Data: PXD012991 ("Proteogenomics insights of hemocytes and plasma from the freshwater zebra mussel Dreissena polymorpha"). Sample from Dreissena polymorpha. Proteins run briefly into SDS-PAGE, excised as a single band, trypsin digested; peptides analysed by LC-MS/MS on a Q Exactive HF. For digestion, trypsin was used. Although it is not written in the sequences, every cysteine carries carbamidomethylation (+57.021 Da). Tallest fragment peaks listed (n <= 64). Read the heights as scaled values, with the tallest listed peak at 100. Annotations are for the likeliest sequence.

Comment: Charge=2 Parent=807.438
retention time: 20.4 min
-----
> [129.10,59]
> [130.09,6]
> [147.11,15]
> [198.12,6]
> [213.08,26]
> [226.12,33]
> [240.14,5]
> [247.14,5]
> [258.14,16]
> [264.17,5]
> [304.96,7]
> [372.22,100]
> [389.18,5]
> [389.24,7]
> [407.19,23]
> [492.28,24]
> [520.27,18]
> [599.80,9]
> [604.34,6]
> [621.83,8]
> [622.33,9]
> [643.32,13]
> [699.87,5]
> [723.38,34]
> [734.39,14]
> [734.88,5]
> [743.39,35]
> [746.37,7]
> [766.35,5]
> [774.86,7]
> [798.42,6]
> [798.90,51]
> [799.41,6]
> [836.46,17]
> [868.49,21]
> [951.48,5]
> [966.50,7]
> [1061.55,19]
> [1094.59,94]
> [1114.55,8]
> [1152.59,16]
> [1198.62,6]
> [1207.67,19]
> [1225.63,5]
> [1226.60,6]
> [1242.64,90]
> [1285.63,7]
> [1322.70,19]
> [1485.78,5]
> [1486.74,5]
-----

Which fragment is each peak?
{"147.11": "y1+", "372.22": "y3+", "868.49": "y7+", "1094.59": "y9+", "1207.67": "y10+", "604.34": "y10++", "1322.70": "y11+", "1485.78": "y12+", "743.39": "y12++", "407.19": "b3+", "520.27": "b4+", "746.37": "b6+", "1242.64": "b10+", "621.83": "b10++", "734.39": "b12++", "129.10": "y1-H2O+", "130.09": "y1-NH3+", "258.14": "y2-NH3+", "723.38": "y6-NH3+", "734.88": "y12-NH3++", "389.18": "b3-H2O+", "1225.63": "b10-NH3+", "264.17": "a2+", "492.28": "a4+", "798.42": "precursor-H2O++", "198.12": "internal PQ-CO", "226.12": "internal PQ"}

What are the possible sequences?
KYDLPEKRPDPQK
Conf.: 99%

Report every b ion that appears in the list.
b3, b4, b6, b10 and b12.